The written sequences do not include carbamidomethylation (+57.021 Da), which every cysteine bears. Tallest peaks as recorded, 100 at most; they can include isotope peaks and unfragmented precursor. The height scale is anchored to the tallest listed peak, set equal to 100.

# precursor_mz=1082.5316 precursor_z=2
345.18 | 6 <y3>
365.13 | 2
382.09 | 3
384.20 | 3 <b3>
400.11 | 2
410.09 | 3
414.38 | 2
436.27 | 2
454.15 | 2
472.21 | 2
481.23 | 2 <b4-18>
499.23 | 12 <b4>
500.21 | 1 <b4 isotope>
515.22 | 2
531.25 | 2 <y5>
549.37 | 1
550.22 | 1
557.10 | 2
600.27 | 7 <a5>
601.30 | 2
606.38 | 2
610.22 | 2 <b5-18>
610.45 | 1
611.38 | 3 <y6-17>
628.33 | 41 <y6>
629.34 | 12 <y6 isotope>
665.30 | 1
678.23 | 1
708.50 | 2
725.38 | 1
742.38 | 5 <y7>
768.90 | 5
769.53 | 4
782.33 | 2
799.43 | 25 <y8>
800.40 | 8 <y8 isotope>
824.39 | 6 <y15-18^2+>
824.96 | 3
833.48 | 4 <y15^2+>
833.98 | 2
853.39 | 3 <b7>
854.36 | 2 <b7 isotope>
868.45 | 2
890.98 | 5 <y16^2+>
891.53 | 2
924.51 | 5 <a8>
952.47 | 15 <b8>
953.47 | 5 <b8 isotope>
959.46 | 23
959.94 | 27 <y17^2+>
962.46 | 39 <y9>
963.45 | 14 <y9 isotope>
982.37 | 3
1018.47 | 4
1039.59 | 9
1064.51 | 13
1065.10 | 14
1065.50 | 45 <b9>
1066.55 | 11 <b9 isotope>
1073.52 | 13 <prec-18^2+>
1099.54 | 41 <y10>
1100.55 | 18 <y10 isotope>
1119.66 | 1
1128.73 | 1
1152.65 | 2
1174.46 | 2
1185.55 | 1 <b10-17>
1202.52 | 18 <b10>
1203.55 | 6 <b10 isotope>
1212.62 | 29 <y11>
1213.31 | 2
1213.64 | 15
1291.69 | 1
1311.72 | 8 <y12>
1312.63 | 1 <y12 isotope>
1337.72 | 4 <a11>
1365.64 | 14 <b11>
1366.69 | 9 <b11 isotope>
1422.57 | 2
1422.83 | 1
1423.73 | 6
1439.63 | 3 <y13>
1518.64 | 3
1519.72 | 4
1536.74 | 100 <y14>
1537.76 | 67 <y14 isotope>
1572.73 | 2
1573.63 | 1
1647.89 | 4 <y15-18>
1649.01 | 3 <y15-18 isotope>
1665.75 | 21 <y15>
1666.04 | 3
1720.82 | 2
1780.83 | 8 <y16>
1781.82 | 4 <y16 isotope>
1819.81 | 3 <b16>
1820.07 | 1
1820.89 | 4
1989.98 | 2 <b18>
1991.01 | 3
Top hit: VFHDEPQVLHYGNPGEGLR (secure, 99%)
Mods: none; Elemental formula: C97H142N28O29; Precursor error: -0.5 ppm; Cleavages seen: 15 of 18; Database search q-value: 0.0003; Taxon: Acidithiobacillus caldus; Precursor neutral mass: 2163.049 Da

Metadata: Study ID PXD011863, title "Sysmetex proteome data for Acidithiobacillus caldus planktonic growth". Sample: Acidithiobacillus caldus. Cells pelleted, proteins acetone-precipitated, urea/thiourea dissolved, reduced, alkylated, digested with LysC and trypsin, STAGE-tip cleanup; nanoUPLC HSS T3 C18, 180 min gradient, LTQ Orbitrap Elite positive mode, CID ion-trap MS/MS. Sample conditions: material: planktonic cells. Proteolysis was carried out with trypsin. What were the spectra measured on? LTQ Orbitrap Elite. The fragment scans are low resolution (about ±0.5 m/z).